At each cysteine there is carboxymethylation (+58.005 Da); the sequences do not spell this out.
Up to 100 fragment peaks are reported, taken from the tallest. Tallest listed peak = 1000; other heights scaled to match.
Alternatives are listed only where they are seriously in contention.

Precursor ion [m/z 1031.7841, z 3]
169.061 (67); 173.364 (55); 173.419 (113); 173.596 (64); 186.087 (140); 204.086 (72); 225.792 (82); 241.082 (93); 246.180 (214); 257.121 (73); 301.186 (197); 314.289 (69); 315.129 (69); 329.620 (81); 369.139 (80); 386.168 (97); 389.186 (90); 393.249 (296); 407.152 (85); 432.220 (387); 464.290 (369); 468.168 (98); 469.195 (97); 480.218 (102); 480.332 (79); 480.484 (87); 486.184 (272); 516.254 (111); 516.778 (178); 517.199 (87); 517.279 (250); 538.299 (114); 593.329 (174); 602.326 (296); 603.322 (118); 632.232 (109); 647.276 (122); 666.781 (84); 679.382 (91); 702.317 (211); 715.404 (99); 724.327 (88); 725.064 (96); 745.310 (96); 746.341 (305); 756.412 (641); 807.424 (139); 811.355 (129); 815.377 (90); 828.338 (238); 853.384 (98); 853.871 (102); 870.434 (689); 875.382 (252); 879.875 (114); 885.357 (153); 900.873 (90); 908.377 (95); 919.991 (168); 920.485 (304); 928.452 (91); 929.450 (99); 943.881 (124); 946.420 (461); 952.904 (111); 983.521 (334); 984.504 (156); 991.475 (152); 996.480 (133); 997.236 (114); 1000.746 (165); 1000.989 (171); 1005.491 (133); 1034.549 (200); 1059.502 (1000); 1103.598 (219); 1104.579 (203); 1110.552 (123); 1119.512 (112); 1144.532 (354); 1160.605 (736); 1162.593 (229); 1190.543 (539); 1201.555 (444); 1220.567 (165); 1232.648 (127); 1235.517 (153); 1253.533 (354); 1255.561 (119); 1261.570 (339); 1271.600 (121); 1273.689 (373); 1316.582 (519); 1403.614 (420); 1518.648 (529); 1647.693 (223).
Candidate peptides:
- MKEEEVEALMAGQEDSN[Deamidated]GCINYEAFVK	99%
Error: +0.1 ppm; Observed mass: 3092.330 Da; Order taken from the database: M1-E3, G12-Q13, N21-Y22, V26-K27
What each peak is: 186.087 [int(GQ)]; 246.180 [y2]; 315.129 [int(GQE)]; 386.168 [int(AGQE)]; 389.186 [b3]; 393.249 [y3]; 464.290 [y4]; 593.329 [y5]; 647.276 [b5]; 702.317 [y12²⁺]; 746.341 [b6]; 870.434 [y7]; 875.382 [b7]; 908.377 [y16-NH3²⁺]; 943.881 [y17-NH3²⁺]; 946.420 [b8]; 983.521 [y8]; 1059.502 [b9]; 1144.532 [y9]; 1190.543 [b10]; 1201.555 [y10]; 1261.570 [b11]; 1316.582 [y11]; 1403.614 [y12]; 1518.648 [y13]; 1647.693 [y14]

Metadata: The sample under study is from Sus scrofa. Sample conditions: material: vocal fold; treatment: native (not decellularized). Digest: trypsin. Recorded on Orbitrap Fusion.